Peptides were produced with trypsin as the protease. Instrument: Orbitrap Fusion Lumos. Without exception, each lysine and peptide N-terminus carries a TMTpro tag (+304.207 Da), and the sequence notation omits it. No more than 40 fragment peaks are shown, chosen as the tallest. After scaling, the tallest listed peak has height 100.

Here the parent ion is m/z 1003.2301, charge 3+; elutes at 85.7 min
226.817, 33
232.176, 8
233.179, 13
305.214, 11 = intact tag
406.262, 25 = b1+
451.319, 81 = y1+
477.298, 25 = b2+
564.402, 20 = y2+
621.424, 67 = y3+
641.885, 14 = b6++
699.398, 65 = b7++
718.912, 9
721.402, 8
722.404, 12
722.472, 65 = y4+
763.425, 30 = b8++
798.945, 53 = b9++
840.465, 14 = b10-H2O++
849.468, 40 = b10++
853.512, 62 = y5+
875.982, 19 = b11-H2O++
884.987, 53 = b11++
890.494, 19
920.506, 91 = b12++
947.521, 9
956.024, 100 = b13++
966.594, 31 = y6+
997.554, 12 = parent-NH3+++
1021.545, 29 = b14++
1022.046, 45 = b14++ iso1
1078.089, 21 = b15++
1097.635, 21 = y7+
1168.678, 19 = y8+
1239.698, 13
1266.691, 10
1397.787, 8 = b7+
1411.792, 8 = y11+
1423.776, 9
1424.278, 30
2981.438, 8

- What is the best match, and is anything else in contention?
  TAPKFEDQATAAAMLMTGIK
ID confidence: near certain

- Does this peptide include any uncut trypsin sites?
  Yes, 1; the enzyme did not cut after K4.

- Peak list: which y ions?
  y1, y2, y3, y4, y5, y6, y7, y8 and y11.

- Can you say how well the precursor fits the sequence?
  Computed m/z 1003.2307, giving -0.6 ppm error.